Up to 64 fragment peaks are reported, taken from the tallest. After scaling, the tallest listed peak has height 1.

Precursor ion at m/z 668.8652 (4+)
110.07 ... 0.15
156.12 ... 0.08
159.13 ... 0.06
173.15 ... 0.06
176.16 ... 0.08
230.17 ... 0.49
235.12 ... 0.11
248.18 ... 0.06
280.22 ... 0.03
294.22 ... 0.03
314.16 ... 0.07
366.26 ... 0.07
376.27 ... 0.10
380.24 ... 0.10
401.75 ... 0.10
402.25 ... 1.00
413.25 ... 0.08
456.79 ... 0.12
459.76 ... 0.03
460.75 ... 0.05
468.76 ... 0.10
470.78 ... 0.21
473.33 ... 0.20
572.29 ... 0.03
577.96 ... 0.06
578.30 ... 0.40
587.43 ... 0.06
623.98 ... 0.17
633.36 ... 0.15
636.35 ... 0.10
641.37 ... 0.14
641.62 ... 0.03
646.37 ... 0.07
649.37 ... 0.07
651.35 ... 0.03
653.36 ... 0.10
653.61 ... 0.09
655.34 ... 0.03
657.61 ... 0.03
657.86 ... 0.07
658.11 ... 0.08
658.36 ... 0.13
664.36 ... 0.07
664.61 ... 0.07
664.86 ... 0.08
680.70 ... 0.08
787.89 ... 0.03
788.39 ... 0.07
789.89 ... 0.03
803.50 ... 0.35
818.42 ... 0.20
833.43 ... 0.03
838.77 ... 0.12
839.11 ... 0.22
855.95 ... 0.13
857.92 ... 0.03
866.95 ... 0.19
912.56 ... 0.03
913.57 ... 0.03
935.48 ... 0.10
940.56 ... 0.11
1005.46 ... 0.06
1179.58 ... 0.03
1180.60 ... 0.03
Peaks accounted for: 402.25 (b3++); 230.17 (whole tag); 578.30 (y11+++); 803.50 (b3); 470.78 (b4++); 818.42 (y10++); 473.33 (y2); 866.95 (y11++); 623.98 (y12+++); 110.07 (Imm-H); 633.36 (y3); 235.12 (int(HP)); 940.56 (b4); 935.48 (y12++); 376.27 (y1); 680.70 (b12+++); 664.86 (prec-NH3++++ iso1); 664.36 (prec-H2O++++); 664.61 (prec-NH3++++); 587.43 (b1); 913.57 (a4 iso1); 912.56 (a4); 294.22 (b1++)
Sequence: (tmt)-K(tmt)TDHPPGPK(tmt)PC(cam)DC(cam)PK(tmt) with a sodium ion in place of a proton (+21.982 Da); the site is not settled - fairly high
Measured neutral mass: 2671.432 Da

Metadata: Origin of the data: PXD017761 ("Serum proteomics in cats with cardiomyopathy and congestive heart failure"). Sample organism: Felis catus. The sample: material: serum. Digestion was done with trypsin. Acquisition was done on Q Exactive.